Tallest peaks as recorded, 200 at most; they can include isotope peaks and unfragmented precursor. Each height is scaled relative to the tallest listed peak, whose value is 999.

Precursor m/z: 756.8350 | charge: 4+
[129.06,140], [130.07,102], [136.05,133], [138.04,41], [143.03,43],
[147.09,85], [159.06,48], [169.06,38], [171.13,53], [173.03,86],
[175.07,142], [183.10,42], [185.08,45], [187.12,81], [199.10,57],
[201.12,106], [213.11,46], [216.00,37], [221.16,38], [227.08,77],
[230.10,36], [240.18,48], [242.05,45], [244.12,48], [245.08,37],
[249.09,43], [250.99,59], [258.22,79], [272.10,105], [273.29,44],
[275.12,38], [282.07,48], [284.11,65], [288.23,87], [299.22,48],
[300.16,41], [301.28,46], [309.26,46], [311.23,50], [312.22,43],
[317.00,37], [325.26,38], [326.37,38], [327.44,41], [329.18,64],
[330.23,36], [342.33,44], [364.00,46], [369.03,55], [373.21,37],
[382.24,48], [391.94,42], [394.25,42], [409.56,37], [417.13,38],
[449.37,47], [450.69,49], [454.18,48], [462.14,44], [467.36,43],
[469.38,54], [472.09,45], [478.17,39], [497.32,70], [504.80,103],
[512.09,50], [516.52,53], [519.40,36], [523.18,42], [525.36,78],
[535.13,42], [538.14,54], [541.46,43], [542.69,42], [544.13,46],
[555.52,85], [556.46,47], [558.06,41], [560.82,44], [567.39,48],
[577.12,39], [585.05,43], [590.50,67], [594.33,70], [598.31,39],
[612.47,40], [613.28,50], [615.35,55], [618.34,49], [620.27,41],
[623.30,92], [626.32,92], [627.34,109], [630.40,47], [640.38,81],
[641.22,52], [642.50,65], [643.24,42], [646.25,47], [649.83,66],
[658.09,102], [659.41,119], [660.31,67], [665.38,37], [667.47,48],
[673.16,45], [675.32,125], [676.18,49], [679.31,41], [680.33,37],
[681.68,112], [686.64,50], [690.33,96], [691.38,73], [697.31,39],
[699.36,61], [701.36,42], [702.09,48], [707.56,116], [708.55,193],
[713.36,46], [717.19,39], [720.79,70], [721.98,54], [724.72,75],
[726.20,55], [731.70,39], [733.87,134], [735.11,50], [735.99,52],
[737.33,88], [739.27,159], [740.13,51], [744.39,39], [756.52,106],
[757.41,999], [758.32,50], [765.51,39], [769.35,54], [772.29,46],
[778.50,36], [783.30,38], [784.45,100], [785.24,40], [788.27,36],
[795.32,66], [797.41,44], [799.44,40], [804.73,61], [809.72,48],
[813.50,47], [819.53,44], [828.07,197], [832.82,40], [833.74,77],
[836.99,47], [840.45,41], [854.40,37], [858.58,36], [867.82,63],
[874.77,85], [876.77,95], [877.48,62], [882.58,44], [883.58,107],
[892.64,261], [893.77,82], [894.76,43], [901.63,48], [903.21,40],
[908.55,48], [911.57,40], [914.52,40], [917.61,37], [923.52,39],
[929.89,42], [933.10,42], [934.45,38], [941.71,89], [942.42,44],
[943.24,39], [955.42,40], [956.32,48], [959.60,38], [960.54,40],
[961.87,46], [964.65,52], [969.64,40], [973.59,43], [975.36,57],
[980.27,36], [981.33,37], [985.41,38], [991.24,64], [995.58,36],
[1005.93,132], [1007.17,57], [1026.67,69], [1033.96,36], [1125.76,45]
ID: AEGATLSNATGAVESTSQAGDRGS[Phospho]VSSYDR
Certainty: moderate, 65%
Not ruled out: AEGATLSNATGAVESTSQAGDRGSVS[Phospho]SYDR - very low, 15%; AEGATLSNATGAVESTSQAGDRGSVSS[Phospho]YDR - very low, 15%
Source protein: Protein kinase C and casein kinase substrate in neurons protein 1 (Pacsin1, Q61644)
Residues: 320-349
Protein's organism: Mus musculus
Peak assignments (first sequence): 136.05 is immonium Y, 173.03 is a_2+, 175.07 is y_1+, 201.12 is b_2+, 258.22 is b_3+, 272.10 is y_2-H2O+ or b_6++, 329.18 is b_4+, 627.34 is y_5+, 630.40 is b_7+, 744.39 is b_8+, 828.07 is y_16-H3PO4++ or y_24+++, 876.77 is y_16++, 941.71 is y_17++

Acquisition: Sample origin: Mus musculus. Spectrometer: Orbitrap Fusion Lumos. Fragment tolerance: 0.5 m/z.